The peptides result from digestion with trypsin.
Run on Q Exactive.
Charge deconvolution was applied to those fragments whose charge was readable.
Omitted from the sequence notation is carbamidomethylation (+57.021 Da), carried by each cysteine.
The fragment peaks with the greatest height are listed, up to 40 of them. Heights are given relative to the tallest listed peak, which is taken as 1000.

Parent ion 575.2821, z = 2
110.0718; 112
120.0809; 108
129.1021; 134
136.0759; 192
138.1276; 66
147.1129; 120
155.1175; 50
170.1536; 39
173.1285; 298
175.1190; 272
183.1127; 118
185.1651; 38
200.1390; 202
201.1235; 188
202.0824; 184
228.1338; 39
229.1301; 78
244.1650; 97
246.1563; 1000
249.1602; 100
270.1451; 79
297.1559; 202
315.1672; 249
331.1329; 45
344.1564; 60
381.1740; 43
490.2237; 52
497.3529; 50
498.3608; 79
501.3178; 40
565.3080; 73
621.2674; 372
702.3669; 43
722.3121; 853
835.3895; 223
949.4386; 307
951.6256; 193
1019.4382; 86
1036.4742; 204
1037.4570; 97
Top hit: ISNLTMEDAR (99%)
Modified residues: none; Formula: C46H80N14O18S; Calculated mass: 1148.5496 Da; Cleavages seen: 8 of 9; Residues whose order the peaks leave open: E7-D8
Ion assignments: 173.1285 (a2), 175.1190 (y1), 183.1127 (b2-H2O), 200.1390 (int NL-CO), 201.1235 (b2), 202.0824 (int SN), 228.1338 (int NL), 229.1301 (y2-NH3), 246.1563 (y2), 297.1559 (b3-H2O), 315.1672 (b3), 344.1564 (y3-NH3), 490.2237 (y4), 621.2674 (y5), 722.3121 (y6), 835.3895 (y7), 949.4386 (y8), 1019.4382 (y9-NH3), 1036.4742 (y9)